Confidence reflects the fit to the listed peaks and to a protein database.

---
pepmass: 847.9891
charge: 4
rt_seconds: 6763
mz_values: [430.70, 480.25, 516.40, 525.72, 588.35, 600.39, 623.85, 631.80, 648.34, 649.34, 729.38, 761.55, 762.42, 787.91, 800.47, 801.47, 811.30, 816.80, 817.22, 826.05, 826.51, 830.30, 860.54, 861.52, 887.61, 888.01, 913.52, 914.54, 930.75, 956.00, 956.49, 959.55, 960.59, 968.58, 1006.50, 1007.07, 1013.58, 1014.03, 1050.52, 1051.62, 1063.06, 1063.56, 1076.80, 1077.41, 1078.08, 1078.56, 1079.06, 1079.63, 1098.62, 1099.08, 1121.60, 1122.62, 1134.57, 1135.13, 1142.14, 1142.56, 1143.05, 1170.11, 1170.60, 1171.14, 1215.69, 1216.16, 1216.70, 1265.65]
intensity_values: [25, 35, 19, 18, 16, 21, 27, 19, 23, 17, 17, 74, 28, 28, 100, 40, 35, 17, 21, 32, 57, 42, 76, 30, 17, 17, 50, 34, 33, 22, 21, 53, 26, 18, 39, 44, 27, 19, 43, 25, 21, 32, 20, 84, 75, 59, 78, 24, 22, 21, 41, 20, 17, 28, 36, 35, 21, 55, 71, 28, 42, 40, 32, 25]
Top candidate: [TMTpro]-LDDLVVFSALTK[TMTpro]DELAHIAELQIAR
Certainty: near certain, 99%
Modified residues: a TMTpro tag on the N-terminus and a TMTpro tag on K12
Error: +0.3 ppm
Backbone bonds with an ion: 16 of 24
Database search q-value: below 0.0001
Taxon: Streptomyces formicae
Stretches of unproven order: L1-D3, T11-D13, L21-R25
Fragment ions: y7 = 800.47 | b5 = 860.54 | b14(2+) = 1078.08 | b4 = 761.55 | b16(2+) = 1170.60 | b6 = 959.55 | y8 = 913.52 | y15(2+) = 1007.07 | y9 = 1050.52 | y19(2+) = 1215.69 | y10 = 1121.60 | y7+i = 801.47 | y18(2+) = 1142.14 | y8+i = 914.54 | b20(3+) = 930.75 | y16(2+) = 1063.56 | b5+i = 861.52 | b15(2+) = 1135.13 | b4+i = 762.42 | b13(2+) = 1013.58 | b6+i = 960.59 | y9+i = 1051.62 | y20(2+) = 1265.65 | b3 = 648.34 | y14(2+) or b12(2+) = 956.00 | y17(2+) = 1098.62 | y5 = 600.39 | y10+i = 1122.62 | b19(3+) = 887.61 | y6 = 729.38

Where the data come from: This sample is of Streptomyces formicae origin. The sample: material: whole-cell biomass; medium: SFM agar; time: 5 days growth. enzyme=trypsin. Tandem mass spectra were obtained on Orbitrap Eclipse by means of CID fragmentation. Fragment m/z values are accurate only to about 0.5.